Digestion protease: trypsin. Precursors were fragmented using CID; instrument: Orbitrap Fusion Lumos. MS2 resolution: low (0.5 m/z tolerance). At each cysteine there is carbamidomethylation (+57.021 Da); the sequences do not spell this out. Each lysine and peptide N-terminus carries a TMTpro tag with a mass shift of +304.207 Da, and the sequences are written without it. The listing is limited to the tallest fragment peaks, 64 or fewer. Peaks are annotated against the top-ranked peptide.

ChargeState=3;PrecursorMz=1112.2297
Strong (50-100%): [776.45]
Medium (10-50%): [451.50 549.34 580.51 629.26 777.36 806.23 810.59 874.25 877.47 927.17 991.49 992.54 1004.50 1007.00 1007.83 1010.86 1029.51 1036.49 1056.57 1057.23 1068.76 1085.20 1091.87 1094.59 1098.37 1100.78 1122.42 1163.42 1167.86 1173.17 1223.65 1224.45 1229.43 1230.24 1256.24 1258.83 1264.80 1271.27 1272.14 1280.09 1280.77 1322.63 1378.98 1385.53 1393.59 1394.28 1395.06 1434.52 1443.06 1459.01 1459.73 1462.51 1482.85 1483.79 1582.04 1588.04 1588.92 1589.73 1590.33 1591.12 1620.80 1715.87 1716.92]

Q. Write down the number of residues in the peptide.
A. 24 residues long.

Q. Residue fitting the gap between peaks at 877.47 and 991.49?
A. The step is 114.02; asparagine (N) has residue mass 114.04 and matches it.

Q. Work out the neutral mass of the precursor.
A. 3333.667 Da, calculated as (m/z − 1.00728) × 3.

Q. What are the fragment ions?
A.
y4 776.45
b12 1588.04
b20-H2O++ 1271.27
b2 549.34
b20++ 1280.09
b19++ 1229.43
y8 or y18++ 1223.65
b14++ 927.17
b12 13C 1588.92
b16++ 1056.57
y6 991.49
y2 580.51
y1 451.50
b7 1036.49
y22++ 1393.59
y10 1482.85
y5 877.47
b15++ 1007.00
y10 13C 1483.79
y4 13C 777.36
y7 1122.42
y9 1322.63
y6 13C 992.54
y14++ 1004.50
b13 1715.87

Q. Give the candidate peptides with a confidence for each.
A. EDGPSVFGSFFLQHCVTMNTPVEK [99%]

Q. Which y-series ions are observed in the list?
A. y1, y2, y4, y5, y6, y7, y9, y10, y14 and y22.